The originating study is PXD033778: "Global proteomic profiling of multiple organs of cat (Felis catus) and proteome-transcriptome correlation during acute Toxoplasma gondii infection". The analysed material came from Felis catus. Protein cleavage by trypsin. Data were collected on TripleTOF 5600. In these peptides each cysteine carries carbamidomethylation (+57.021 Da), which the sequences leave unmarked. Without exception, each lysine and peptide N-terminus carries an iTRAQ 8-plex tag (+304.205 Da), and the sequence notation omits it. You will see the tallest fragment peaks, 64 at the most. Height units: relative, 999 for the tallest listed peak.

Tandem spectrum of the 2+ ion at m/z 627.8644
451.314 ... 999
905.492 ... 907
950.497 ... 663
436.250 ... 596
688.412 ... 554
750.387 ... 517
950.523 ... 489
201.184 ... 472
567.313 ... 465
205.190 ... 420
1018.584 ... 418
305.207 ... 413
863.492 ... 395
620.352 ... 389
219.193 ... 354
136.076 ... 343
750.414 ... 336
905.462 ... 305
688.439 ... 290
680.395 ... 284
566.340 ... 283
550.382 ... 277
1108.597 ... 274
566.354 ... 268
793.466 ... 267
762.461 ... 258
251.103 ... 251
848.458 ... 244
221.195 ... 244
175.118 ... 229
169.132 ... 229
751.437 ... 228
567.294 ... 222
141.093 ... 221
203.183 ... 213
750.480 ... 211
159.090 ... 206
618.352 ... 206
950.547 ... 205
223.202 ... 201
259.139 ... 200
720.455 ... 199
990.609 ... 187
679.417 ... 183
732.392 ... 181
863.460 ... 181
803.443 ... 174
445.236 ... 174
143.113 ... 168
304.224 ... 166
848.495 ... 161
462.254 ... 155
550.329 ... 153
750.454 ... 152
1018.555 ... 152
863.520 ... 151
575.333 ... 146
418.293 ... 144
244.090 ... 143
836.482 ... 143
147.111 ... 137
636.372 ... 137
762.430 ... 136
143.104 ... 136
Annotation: 159.090 (immonium W) | 175.118 (y1) | 259.139 (y2-NH3) | 462.254 (y3) | 567.313 (b2) | 575.333 (y4) | 680.395 (b3) | 688.412 (y5) | 793.466 (b4) | 803.443 (y6)
What it could be:
1. FDLIWTR 90%
Mods: only the fixed ones
Molecular formula: C53[13C]7H91N14[15N]O14
Cleavages seen: 5 of 6
Protein match: ATP synthase mitochondrial F1 complex assembly factor 1 (ATPAF1, A0ABI8AAA8)